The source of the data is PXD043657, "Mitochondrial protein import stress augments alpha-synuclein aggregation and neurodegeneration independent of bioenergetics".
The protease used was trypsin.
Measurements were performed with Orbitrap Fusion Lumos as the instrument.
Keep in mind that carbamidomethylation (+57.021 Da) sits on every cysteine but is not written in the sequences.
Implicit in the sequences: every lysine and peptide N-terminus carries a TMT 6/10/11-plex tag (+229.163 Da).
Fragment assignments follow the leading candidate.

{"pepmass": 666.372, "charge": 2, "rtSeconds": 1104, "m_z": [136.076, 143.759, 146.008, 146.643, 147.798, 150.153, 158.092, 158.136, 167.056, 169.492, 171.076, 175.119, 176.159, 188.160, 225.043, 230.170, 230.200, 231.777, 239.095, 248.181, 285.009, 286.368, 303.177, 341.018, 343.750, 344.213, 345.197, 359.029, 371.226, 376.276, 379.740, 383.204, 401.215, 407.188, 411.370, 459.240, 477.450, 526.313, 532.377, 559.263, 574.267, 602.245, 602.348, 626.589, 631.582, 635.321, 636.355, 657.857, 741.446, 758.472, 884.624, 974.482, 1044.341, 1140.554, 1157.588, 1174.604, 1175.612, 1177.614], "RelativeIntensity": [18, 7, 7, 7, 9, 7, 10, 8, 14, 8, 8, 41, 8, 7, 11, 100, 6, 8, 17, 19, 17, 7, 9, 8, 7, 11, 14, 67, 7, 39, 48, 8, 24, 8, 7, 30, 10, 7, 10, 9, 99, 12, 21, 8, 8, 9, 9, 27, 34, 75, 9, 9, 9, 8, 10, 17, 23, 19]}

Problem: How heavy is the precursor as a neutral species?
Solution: Take the m/z, subtract 1.00728, multiply what remains by 2, and you get 1330.729 Da.

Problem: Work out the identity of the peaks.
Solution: 376.276 y1 +K; 532.377 y2 +R; 758.472 y4 +PE; 379.740 y4(2+); 344.213 b1 +N; 459.240 b2 +D; 574.267 b3 +D; 741.446 y4-NH3; 371.226 y4-NH3(2+); 657.857 prec-NH3(2+); 383.204 internal PER; 230.170 cleaved tag

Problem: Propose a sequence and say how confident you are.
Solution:
#1 NDDPERK 0.85

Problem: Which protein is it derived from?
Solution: Ras-related protein Rab-35 (Rab35, Q6PHN9), residues 122 to 128.

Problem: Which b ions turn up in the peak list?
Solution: b1, b2 and b3.

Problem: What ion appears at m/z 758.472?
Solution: The ion y4 gives the peak at m/z 758.472; it corresponds to the last 4 residues (PERK), charge 1+.

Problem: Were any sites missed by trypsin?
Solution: Yes: after R6 (1 in all).